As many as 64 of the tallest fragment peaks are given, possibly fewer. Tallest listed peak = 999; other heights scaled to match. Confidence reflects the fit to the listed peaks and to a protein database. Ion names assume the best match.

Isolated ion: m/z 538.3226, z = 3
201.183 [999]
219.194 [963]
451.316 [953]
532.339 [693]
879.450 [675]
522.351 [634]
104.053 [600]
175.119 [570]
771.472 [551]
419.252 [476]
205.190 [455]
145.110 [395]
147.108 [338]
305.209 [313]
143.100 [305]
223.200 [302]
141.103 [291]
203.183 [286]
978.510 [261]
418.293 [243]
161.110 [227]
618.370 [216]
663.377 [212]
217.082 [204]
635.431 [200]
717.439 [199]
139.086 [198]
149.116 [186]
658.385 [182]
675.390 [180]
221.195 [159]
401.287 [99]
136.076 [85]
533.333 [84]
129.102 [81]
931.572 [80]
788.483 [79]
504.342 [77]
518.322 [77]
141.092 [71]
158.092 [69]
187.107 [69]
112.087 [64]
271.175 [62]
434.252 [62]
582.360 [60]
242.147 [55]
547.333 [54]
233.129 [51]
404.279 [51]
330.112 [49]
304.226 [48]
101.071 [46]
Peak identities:
y1 451.316
y2 522.351
y3 635.431
b1 419.252
b2 532.339
b3 663.377
b5 879.450
b6 978.510
a2 504.342
imm. M 104.053
intact tag 305.209
Likeliest peptide: [iTRAQ8plex]-NLMTDVLAK[iTRAQ8plex] (0.99)
PTMs: an iTRAQ 8-plex tag on the N-terminus and an iTRAQ 8-plex tag on K9
Molecular formula: C57[13C]14H125N17[15N]2O20S
Theoretical neutral mass: 1611.9479 Da
Precursor error: -1.2 ppm
Backbone bonds with an ion: 7 of 8
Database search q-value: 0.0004
From protein: Receptor expression-enhancing protein (A0A3Q1EK93)
Organism: Acanthochromis polyacanthus
Neutral mass: 1611.946 Da
Residues whose order the peaks leave open: T4-D5

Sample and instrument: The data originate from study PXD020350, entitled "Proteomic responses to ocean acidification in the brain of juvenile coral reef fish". The sample derives from Acanthochromis polyacanthus. Sample conditions: material: whole brain; time: juvenile, 5 weeks old; extract: protein, tryptic peptides, SCX fractionated; mixed channels: control and elevated CO2 (short-term, long-term, inter-generational) for sensitive and tolerant parental phenotypes. The sample was digested using trypsin. Instrument | Q Exactive HF.